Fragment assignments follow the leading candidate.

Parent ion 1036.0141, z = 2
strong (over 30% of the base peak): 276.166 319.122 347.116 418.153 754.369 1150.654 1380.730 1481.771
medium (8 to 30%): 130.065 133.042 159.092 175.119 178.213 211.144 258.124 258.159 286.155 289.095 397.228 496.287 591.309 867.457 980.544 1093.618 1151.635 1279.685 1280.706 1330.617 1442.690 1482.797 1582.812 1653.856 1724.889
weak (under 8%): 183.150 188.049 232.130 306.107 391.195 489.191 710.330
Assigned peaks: [(175.119, "y1"), (276.166, "y2"), (391.195, "y3"), (591.309, "y5"), (754.369, "y6"), (867.457, "y7"), (980.544, "y8"), (1093.618, "y9"), (1150.654, "y10"), (1279.685, "y11"), (1380.730, "y12"), (1481.771, "y13"), (1582.812, "y14"), (1653.856, "y15"), (1724.889, "y16"), (347.116, "b2"), (418.153, "b3"), (489.191, "b4"), (258.159, "y2-H2O"), (133.042, "a1"), (319.122, "a2"), (258.124, "int WA"), (159.092, "imm(W)")]
Top candidate: C(cam)WAATTTEGLLIYSLDTR
Match probability: 99%
Chemical formula: C91H143N23O30S
Calculated monoisotopic mass: 2070.0092 Da
Error: +2.2 ppm
Explained intensity: 78%
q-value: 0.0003
Measured neutral mass: 2070.014 Da

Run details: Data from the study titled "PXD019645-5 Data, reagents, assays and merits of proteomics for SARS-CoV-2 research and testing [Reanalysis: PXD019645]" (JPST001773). Protease used: trypsin. Data were collected on Orbitrap Fusion Lumos.